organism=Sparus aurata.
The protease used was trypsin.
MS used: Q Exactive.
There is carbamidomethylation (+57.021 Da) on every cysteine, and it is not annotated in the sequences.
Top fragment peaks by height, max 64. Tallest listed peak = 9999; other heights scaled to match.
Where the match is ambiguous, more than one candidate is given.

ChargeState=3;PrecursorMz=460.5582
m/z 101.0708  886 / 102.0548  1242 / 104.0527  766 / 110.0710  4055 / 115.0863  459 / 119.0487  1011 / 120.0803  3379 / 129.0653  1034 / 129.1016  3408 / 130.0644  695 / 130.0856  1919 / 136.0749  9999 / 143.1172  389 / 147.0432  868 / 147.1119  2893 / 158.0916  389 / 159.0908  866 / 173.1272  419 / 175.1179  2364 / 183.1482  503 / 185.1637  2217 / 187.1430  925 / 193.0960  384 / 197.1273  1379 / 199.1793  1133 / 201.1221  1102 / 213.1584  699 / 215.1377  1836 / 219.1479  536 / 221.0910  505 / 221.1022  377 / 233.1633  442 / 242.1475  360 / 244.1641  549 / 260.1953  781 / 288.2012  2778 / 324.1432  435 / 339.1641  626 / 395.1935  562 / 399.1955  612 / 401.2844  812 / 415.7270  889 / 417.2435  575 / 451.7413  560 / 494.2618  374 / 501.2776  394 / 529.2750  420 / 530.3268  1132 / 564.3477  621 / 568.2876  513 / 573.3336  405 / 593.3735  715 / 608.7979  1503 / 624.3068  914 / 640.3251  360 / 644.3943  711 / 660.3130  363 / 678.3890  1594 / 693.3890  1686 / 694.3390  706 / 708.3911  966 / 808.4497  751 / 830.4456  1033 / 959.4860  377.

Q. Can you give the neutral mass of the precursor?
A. The expression (m/z − 1.00728) × 3 evaluates to 1378.653 Da.

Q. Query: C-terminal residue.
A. R, that is, arginine.

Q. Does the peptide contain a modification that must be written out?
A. No, nothing to report.

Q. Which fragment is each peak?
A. 175.12 y1 +R; 288.20 y2 +I; 417.24 y3 +E; 530.33 y4 +L; 693.39 y5 +Y; 830.45 y6 +H; 415.73 y6 2+; 959.49 y7 +E; 608.80 y10 2+ +GAE; 221.09 b2 +YG; 158.09 y1-NH3; 193.10 a2; 102.05 immonium E; 110.07 immonium H; 136.07 immonium Y

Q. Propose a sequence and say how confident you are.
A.
1. YGAEEHYLEIR (prob. 0.99)

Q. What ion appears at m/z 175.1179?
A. Ion: y1. m/z: 175.1179. Corresponds to the last residue (R), charge 1+.